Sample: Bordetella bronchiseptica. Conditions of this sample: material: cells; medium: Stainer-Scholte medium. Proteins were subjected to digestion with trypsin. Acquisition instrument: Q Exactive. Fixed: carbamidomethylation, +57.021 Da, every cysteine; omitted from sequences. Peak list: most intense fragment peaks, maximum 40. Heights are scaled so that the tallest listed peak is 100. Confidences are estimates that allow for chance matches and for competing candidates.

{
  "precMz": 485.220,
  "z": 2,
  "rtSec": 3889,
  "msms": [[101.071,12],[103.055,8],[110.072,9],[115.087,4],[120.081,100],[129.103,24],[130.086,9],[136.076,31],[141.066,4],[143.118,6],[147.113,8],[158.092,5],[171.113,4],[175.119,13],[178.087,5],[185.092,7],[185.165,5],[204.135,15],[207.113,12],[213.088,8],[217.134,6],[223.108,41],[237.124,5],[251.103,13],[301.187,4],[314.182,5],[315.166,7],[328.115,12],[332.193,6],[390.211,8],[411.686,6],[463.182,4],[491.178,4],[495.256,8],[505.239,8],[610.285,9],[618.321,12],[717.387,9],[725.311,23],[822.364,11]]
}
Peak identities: 147.113: y1 | 204.135: y2 | 332.193: y3 | 495.256: y4 | 610.285: y5 | 725.311: y6 | 822.364: y7 | 411.686: y7^2 | 129.103: y1-H2O | 130.086: y1-NH3 | 314.182: y3-H2O | 315.166: y3-NH3 | 217.134: a2 | 185.092: internal PD-CO | 213.088: internal PD | 328.115: internal PDD | 491.178: internal PDDY | 101.071: imm. Q | 120.081: imm. F | 136.076: imm. Y
First choice: FPDDYQGK
Confidence: 0.99
Modifications: none
Theoretical neutral mass: 968.4240 Da
Bonds covered: 7 of 7
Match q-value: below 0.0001
Protein match: Trigger factor (tig, Q7WK84)
Protein's organism: Bordetella bronchiseptica
Measured neutral mass: 968.425 Da
Residues the ladder does not order: none